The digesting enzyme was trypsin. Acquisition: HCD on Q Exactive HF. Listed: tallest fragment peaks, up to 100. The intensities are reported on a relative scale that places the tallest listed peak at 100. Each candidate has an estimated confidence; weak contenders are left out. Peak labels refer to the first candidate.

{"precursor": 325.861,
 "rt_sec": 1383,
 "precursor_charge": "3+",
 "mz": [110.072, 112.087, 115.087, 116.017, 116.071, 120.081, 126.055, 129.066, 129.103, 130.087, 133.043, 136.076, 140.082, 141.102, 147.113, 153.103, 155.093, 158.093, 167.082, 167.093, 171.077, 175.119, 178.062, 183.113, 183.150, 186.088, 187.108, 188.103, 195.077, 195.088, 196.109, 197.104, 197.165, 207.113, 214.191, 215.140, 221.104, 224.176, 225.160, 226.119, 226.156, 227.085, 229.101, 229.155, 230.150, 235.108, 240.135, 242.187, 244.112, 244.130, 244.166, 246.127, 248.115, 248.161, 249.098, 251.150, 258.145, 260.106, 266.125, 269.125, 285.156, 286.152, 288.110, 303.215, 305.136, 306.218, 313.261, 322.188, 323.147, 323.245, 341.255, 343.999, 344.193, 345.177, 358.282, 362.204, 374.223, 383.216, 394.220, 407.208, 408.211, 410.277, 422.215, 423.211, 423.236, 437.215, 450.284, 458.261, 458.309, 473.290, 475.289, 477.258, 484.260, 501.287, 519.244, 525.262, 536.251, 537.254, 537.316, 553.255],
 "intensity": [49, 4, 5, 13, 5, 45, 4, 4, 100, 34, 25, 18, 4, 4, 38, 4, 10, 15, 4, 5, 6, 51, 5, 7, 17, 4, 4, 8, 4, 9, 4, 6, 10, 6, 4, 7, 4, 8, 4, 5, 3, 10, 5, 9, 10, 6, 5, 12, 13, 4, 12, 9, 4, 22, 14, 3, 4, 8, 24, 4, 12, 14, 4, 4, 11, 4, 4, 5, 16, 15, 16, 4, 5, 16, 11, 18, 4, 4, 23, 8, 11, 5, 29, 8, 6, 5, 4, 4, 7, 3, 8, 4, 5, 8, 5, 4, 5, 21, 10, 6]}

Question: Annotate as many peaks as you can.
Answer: 116.071 y2-NH3^2 | 129.103 y1-H2O | 130.087 y1-NH3 | 133.043 Imm-C(cam) | 147.113 y1 | 214.191 a2 | 224.176 b2-H2O | 225.160 b2-NH3 | 230.150 y2-H2O | 242.187 b2 | 248.161 y2 | 313.261 a3 | 323.245 b3-H2O | 341.255 b3 | 344.193 y3-H2O | 345.177 y3-NH3 | 362.204 y3 | 458.261 y4-NH3 | 473.290 a4 | 475.289 y4 | 484.260 b4-NH3 | 501.287 b4

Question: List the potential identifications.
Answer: KLVC[+57.0215]LNTK, 99%

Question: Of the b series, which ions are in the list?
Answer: b2, b3 and b4.

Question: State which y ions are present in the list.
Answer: y1, y2, y3 and y4.